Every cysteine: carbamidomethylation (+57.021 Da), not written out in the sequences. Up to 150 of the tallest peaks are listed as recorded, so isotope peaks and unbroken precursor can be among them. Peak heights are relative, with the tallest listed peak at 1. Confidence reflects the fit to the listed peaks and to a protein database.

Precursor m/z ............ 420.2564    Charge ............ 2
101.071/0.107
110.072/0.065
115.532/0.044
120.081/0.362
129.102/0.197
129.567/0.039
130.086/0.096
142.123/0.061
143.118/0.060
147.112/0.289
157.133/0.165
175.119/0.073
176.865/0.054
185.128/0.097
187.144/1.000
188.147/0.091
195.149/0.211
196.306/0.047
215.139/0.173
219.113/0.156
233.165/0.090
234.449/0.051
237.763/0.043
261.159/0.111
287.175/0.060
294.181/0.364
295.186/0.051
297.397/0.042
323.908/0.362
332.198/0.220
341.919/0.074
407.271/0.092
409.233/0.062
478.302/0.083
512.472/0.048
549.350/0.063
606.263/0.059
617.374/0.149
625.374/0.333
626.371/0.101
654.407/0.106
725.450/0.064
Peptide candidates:
1. TLFAIFK: very strong
Modifications: none
Chemical formula: C43H66N8O9
Monoisotopic mass: 838.4953 Da
Matched intensity: 64%
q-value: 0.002
From protein: One cut domain family member 2 (ONECUT2, O95948)
Protein's organism: Homo sapiens
Precursor neutral mass: 838.498 Da
Residues whose order the peaks leave open: T1-L2, A4-I5
Peaks accounted for:
120.081	immonium F
129.102	y1-H2O+
130.086	y1-NH3+
147.112	y1+
157.133	int. AI-CO
185.128	int. AI
187.144	a2+
188.147	a2+ isotope
215.139	b2+
219.113	int. FA
233.165	int. LF-CO
261.159	int. LF
294.181	y2+
295.186	y2+ isotope
332.198	int. LFA
478.302	y4+
625.374	y5+

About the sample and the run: Sampled organism(s): Homo sapiens. Peptides were produced with trypsin as the protease. Which instrument and fragmentation? Q Exactive Plus and HCD.